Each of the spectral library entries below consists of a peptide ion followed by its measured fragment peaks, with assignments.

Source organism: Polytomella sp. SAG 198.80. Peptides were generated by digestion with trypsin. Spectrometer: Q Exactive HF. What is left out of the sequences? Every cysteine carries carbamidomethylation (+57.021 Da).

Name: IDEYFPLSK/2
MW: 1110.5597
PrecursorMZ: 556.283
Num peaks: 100
110.071 9
120.080 27 Imm-F
129.102 19 y1-H2O
130.085 8 y1-NH3
136.075 24 Imm-Y
143.117 4
147.112 15 y1
159.091 7
171.111 7
173.127 7
175.118 22
197.127 4
201.122 23 a2
207.112 10
215.138 5
229.116 16 b2
234.143 15 y2
235.107 6
240.133 6
242.149 4
244.163 7
245.075 8
245.127 4
246.179 9
248.158 3
249.158 17
253.091 7
254.149 5
258.143 6
260.196 4
265.120 4
272.164 4
276.160 3
277.157 8
280.164 3 int. PLS-H2O
283.141 16
286.140 4
293.110 3
294.181 9
295.142 4
298.174 11 int. PLS
301.184 3
303.893 3
304.159 24
311.135 18
315.174 5
327.166 5
333.186 5
339.160 3
344.147 4
347.228 5 y3
350.132 7
351.202 4
354.705 3
355.157 3
358.160 4 b3
361.121 5
366.178 4
380.192 4
388.215 7
398.190 4
404.223 10
408.138 12 int. DEY
409.200 4
419.187 4
427.205 4
429.212 4
444.279 100 y4
484.174 6
496.187 5
503.291 34
514.255 6
518.251 14
530.236 7
542.226 16
573.331 19 y5-H2O
582.321 7
591.347 33 y5
599.328 18
602.351 19
604.314 8
617.324 50
620.309 24
621.302 14
631.318 9
637.320 13
666.361 16
685.354 12
719.363 18
722.337 11
736.389 19 y6-H2O
738.334 14
754.402 38 y6
764.386 51
772.380 23
800.462 18
830.461 42
835.414 24
883.436 31
998.479 48 y8
Estimated probability: 99%

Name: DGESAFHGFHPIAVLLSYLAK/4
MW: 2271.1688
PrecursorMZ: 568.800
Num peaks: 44
101.071 1
102.055 2 Imm-E
110.071 4 Imm-H
120.081 9 Imm-F
129.102 7 y1-H2O
130.086 5 y1-NH3
136.076 7 Imm-Y
141.102 3
145.061 4 a2
147.113 7 y1
169.061 3 int. GE-H2O
172.652 3
173.055 7 b2
175.118 3
183.148 9 int. PI-CO
185.128 4 int. IA
187.071 3 int. GE
211.144 5 int. PI
218.149 12 y2
223.108 5 int. SY-CO
244.163 5
251.101 9 int. SY
274.568 6
282.181 14 int. PIA
284.194 6 int. IAV
288.201 8
297.156 15
303.879 11
331.233 17 y3
364.186 13 int. LSY
430.254 14
433.195 14
533.267 21
543.224 33 b10 2+
581.329 33 y5
634.293 71
648.286 44 b12 2+
675.318 30
683.809 100 b13 2+
694.410 43 y6
733.351 41 b14 2+
807.488 36 y7
1085.413 76
1557.842 93
Estimated probability: 99%